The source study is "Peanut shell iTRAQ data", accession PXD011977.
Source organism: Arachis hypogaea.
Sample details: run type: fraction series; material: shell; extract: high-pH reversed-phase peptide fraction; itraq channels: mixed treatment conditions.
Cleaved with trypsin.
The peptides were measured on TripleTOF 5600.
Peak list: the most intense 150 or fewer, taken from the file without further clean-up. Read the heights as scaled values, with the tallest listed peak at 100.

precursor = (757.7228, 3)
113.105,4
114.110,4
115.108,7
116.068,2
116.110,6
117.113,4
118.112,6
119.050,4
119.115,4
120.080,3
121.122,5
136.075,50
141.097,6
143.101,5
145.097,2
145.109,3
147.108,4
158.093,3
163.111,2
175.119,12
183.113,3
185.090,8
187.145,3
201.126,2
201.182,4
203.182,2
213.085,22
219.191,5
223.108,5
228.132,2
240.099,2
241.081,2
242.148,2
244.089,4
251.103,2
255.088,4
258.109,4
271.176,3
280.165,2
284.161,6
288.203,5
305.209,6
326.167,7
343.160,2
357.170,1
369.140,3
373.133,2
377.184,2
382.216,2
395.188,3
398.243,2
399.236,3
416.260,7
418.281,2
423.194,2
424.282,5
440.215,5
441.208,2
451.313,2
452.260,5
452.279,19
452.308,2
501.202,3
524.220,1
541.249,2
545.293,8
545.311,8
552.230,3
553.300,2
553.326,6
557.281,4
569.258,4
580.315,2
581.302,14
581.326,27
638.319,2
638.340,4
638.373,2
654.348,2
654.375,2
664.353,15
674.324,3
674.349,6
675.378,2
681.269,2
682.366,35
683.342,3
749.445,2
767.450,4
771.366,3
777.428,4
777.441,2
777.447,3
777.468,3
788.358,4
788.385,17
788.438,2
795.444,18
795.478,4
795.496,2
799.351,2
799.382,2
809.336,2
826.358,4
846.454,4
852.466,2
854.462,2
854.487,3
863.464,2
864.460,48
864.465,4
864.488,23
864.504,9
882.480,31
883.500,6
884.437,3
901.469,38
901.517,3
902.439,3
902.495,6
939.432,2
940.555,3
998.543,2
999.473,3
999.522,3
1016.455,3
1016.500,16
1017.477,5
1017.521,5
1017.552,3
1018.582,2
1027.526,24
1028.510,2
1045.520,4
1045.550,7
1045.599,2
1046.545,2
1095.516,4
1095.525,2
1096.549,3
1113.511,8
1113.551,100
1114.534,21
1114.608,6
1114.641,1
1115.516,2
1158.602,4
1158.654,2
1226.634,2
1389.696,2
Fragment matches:
113.11,reporter ion
114.11,reporter ion
115.11,reporter ion
116.11,reporter ion
117.11,reporter ion
118.11,reporter ion
119.12,reporter ion
121.12,reporter ion
136.08,Y immonium
158.09,y1-NH3
175.12,y1
185.09,int(PD-CO)
213.09,int(PD)
223.11,int(SY-CO)
228.13,int(LN)
240.10,int(EQ-H2O)
242.15,int(QL)
251.10,int(SY)
258.11,int(EQ)
271.18,y2-NH3
288.20,y2
343.16,int(DLN)
373.13,int(NEE)
399.24,y3-NH3
416.26,y3
424.28,a1
440.22,int(PDLN)
452.28,b1
545.31,y4
553.33,a2
557.28,y9++
569.26,int(PDLNE)
581.33,b2
654.38,a3
664.35,b3-H2O
674.35,y5
682.37,b3
771.37,y6-NH3
777.45,b4-H2O
788.39,y6
795.44,b4
854.49,a5
864.49,b5-H2O
882.48,b5
884.44,y7-NH3
901.47,y7
999.47,y8-NH3
1016.50,y8
1017.55,a6
1027.53,b6-H2O
1045.55,b6
1046.55,b6 isotope
1095.53,y9-H2O
1113.55,y9
1226.63,y10
1389.70,y11
Leading candidate: [iTRAQ8plex]-FETLSYLPDLNEEQLR
Match confidence: 99%
Other candidates: none close
PTMs: an iTRAQ 8-plex tag on the N-terminus
Molecular formula: C95[13C]7H159N24[15N]O33
Theoretical neutral mass: 2270.1737 Da
Error: -11.9 ppm
Share of listed intensity explained: 62%
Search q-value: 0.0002
Source protein: Ribulose bisphosphate carboxylase small subunit, chloroplastic (RBCS, A0A444X9E1)
Organism: Arachis hypogaea
Observed mass: 2270.147 Da